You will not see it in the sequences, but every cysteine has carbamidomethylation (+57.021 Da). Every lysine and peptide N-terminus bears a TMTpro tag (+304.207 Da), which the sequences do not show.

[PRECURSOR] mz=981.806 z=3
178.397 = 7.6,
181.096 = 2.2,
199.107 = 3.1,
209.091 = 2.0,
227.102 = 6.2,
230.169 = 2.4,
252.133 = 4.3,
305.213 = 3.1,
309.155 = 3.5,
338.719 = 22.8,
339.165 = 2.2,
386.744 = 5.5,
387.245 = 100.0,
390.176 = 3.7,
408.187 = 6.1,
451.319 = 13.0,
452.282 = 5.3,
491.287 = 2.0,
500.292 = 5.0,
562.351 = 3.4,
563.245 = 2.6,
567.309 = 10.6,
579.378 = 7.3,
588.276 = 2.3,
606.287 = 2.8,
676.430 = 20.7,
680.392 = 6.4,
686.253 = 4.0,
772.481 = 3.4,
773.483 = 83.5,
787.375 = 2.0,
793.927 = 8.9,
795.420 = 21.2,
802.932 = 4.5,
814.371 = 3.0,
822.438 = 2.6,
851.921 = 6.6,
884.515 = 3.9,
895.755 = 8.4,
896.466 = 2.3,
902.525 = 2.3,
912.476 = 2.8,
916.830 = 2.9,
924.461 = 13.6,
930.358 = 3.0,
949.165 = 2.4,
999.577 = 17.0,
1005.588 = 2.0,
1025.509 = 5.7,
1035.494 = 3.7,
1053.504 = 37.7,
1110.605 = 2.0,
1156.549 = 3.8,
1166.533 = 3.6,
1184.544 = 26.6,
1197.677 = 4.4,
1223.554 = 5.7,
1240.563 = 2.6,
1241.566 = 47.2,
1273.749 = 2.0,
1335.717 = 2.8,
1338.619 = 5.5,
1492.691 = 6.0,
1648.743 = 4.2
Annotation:
181.096 internal-PT-H2O
199.107 internal-PT
209.091 internal-PE-H2O
227.102 internal-PE
252.133 internal-GPP
305.213 cleaved tag
309.155 internal-GPPG
338.719 y3++
339.165 internal-PPGS
387.245 y4++
451.319 y1
452.282 b1
491.287 y6-H2O++
500.292 y6++
562.351 y2-NH3
567.309 b2
579.378 y2
676.430 y3
680.392 b3
773.483 y4
795.420 b4
802.932 y13-H3PO4++
851.921 y13++
884.515 y5-H2O
896.466 a5
902.525 y5
924.461 b5
999.577 y6
1025.509 a6
1035.494 b6-H2O
1053.504 b6
1156.549 a7
1166.533 b7-H2O
1184.544 b7
1197.677 y8
1223.554 b8-H2O
1241.566 b8
1338.619 b9
1492.691 b11
1648.743 b13-H3PO4
Putative peptide: FDLDEEMGPPGSS(ph)PTPEPPQK
Estimated confidence: 80%
Alternatives: FDLDEEMGPPGS(ph)SPTPEPPQK (15%)
The peaks do not settle the modification site.
Protein: Endonuclease 8-like 2 (NEIL2, Q969S2)
Species: Homo sapiens
Neutral mass: 2942.396 Da

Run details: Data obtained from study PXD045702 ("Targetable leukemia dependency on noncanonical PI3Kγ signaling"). The sample originates from Homo sapiens. The digest was prepared with trypsin. The mass spectrometer used was Orbitrap Fusion Lumos, with HCD as the fragmentation method.